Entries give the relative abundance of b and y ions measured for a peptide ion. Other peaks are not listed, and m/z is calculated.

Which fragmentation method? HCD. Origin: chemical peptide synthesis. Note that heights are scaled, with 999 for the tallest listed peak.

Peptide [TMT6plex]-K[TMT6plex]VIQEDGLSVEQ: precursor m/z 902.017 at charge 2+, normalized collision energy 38
147.076	160	y1
276.119	60	y2
375.187	10	y3
586.358	839	b6²⁺
587.428	200	b1
614.869	999	b7²⁺
671.411	480	b8²⁺
686.497	170	b2
714.927	430	b9²⁺
764.461	30	b10²⁺
799.581	130	b3
828.982	40	b11²⁺
927.639	70	b4
1056.682	40	b5
1171.709	100	b6
1228.730	80	b7
1341.814	40	b8
1428.846	30	b9

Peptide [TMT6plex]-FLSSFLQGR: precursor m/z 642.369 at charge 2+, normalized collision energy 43
175.119	719	y1
232.140	250	y2
360.199	170	y3
377.239	939	b1
473.283	160	y4
490.323	390	b2
577.355	350	b3
620.352	160	y5
664.387	999	b4
707.383	180	y6
794.416	440	y7
811.455	779	b5
907.500	490	y8
924.539	240	b6
1052.598	60	b7

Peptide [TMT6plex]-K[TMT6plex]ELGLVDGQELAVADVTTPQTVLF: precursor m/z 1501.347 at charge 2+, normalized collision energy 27
279.170	20	y2
479.286	20	y4
587.428	40	b1
704.398	999	y6
716.471	30	b2
805.445	150	y7
829.555	50	b3
856.503	110	b12²⁺
906.038	180	b13²⁺
941.556	100	b14²⁺
999.070	360	b15²⁺
1005.562	40	y9
1048.604	340	b16²⁺
1098.729	80	b6
1099.128	170	b17²⁺
1120.589	10	y10
1149.651	370	b18²⁺
1191.626	50	y11
1213.756	320	b7
1262.207	130	b20²⁺
1270.777	20	b8
1312.731	170	b21²⁺
1361.731	20	y13
1362.265	310	b22²⁺
1398.836	30	b9
1418.807	280	b23²⁺
1527.878	30	b10
1640.962	30	b11
1712.000	40	b12
1788.938	10	y17
1811.068	50	b13
1882.105	10	b14
1997.132	20	b15

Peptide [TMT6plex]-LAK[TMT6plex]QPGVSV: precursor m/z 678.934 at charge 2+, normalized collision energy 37
205.118	80	y2
304.187	10	y3
343.254	290	b1
414.291	160	b2
450.308	849	b4²⁺
458.261	200	y5
498.834	60	b5²⁺
527.345	999	b6²⁺
576.879	699	b7²⁺
586.320	20	y6
620.395	380	b8²⁺
771.549	140	b3
899.608	190	b4
943.577	60	y7
1014.615	120	y8
1053.682	30	b6

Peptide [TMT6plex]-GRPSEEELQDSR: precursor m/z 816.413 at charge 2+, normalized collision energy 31
175.119	70	y1
262.151	999	y2
377.178	20	y3
443.293	120	b2
618.321	70	y5
685.841	60	b10²⁺
729.357	30	b11²⁺
747.363	40	y6
756.420	50	b5
876.406	40	y7
885.463	40	b6
1014.505	70	b7
1189.533	130	y10
1255.648	20	b9
1370.675	539	b10
1457.707	20	b11

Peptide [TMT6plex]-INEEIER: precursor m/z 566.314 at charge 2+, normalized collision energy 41
175.119	999	y1
304.162	80	y2
343.254	220	b1
417.246	250	y3
457.297	210	b2
546.288	180	y4
586.340	490	b3
675.331	80	y5
715.382	839	b4
789.374	200	y6
828.466	150	b5

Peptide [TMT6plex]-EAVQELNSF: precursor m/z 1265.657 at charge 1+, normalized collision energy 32
253.118	10	y2
359.213	230	b1
430.250	440	b2
529.318	559	b3
657.377	539	b4
786.419	999	b5
899.504	440	b6
1013.547	350	b7
1100.578	140	b8

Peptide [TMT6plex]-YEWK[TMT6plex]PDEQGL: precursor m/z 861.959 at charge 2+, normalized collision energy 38
132.102	20	y1
189.123	20	y2
317.182	20	y3
393.234	230	b1
522.276	430	b2
581.837	20	b5²⁺
639.350	999	b6²⁺
658.304	120	y6
703.871	210	b7²⁺
708.355	160	b3
767.901	150	b8²⁺
796.411	90	b9²⁺
1015.562	90	y7
1065.613	60	b4
1201.641	60	y8
1277.693	20	b6
1330.684	40	y9

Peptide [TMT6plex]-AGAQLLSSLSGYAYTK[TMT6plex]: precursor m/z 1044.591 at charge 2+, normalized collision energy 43
301.207	290	b1
358.229	290	b2
376.276	360	y1
429.266	579	b3
477.323	290	y2
557.324	999	b4
640.387	210	y3
670.409	549	b5
711.424	190	y4
783.493	290	b6
870.525	170	b7
931.509	120	y6
957.557	90	b8
1018.541	110	y7
1157.673	60	b10
1305.689	80	y10

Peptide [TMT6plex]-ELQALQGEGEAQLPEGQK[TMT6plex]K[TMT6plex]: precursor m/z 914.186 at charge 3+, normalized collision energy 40
359.213	569	b1
367.270	20	y2²⁺
376.276	220	y1
431.300	10	y3²⁺
459.810	130	y4²⁺
472.297	410	b2
524.332	20	y5²⁺
572.858	330	y6²⁺
600.355	849	b3
629.400	60	y7²⁺
671.393	999	b4
693.429	10	y8²⁺
728.948	20	y9²⁺
733.534	110	y2
784.477	539	b5
861.592	30	y3
912.535	260	b6
918.614	140	y4
969.557	110	b7
1047.656	50	y5
1098.599	80	b8
1144.709	380	y6
1155.621	40	b9
1257.793	50	y7
1284.663	70	b10
1355.700	40	b11
1483.759	20	b12

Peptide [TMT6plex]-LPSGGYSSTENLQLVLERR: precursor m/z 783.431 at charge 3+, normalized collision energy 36
166.114	100	y2²⁺
175.119	270	y1
331.220	130	y2
336.711	20	y5²⁺
343.254	609	b1
393.253	30	y6²⁺
440.307	10	b2
457.283	20	y7²⁺
460.263	20	y3
513.825	30	y8²⁺
527.339	20	b3
570.846	100	y9²⁺
573.347	40	y4
584.361	30	b4
641.382	150	b5
672.415	40	y5
685.891	20	y11²⁺
729.407	40	y12²⁺
772.923	30	y13²⁺
785.499	40	y6
804.445	140	b6
854.455	20	y14²⁺
882.966	20	y15²⁺
891.477	100	b7
911.476	50	y16²⁺
913.558	50	y7
954.992	90	y17²⁺
978.509	80	b8
1003.519	999	y18²⁺
1026.642	20	y8
1079.557	60	b9
1087.586	80	b18²⁺
1140.685	30	y9
1208.600	70	b10
1269.727	10	y10
1322.643	70	b11
1370.775	10	y11
1435.727	30	b12
1563.785	10	b13

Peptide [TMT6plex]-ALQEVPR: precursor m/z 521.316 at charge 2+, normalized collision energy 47
175.119	999	y1
272.172	877	y2
301.207	889	b1
371.240	353	y3
414.291	695	b2
500.283	61	y4
542.350	731	b3
628.341	49	y5
671.393	634	b4
741.425	73	y6
770.461	49	b5

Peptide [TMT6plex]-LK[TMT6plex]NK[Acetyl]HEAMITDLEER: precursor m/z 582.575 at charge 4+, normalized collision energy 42
175.119	240	y1
304.162	310	y2
328.892	30	b4³⁺
343.254	30	b1
350.760	40	b2²⁺
374.578	400	b5³⁺
407.781	160	b3²⁺
417.592	999	b6³⁺
433.204	80	y3
441.271	539	b7³⁺
484.951	30	b8³⁺
492.834	619	b4²⁺
546.288	370	y4
561.363	380	b5²⁺
625.885	310	b6²⁺
661.315	110	y5
661.403	210	b7²⁺
726.924	40	b8²⁺
762.363	280	y6
814.555	10	b3
875.447	120	y7
891.503	10	b11²⁺
984.661	10	b4
1006.487	70	y8
1077.525	50	y9
1206.567	20	y10